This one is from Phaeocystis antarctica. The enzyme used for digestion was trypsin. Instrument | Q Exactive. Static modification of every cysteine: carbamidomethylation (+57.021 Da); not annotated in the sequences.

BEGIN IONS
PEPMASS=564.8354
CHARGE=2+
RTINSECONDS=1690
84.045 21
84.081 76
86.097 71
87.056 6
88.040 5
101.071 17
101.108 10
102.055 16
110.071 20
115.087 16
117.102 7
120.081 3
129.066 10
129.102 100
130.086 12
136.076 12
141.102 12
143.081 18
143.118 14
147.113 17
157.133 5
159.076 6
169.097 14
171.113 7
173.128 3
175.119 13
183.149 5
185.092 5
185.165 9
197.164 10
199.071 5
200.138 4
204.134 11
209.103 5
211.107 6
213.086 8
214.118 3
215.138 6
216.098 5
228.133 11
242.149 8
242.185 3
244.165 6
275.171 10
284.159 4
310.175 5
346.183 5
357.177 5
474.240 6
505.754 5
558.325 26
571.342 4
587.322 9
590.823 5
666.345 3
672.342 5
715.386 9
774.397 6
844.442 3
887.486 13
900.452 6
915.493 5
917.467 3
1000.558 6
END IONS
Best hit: KLLTDPSVAGK (prob. 99%)
Calculated monoisotopic mass: 1127.6550 Da
Intensity explained: 50%
Bond coverage: 7 of 10
Neutral mass: 1127.656 Da
Peaks accounted for:
* 129.10 = y1-H2O
* 84.08 = K-NH3 immonium
* 86.10 = L/I immonium
* 558.33 = y6
* 147.11 = y1
* 887.49 = y9
* 130.09 = y1-NH3
* 204.13 = y2
* 228.13 = int. VAG
* 275.17 = y3
* 101.11 = a1
* 774.40 = y8
* 1000.56 = y10
* 88.04 = D immonium
* 571.34 = b5
* 284.16 = int. PSV
* 242.19 = b2
Probable second peptide in the scan: AAASLQLQGNR, charge 2, m/z 564.81; its peaks: b2 143.08, y1 175.12, b3 214.12, y3 346.18, y4 474.24, y5 587.32, y6 715.39, y8 915.49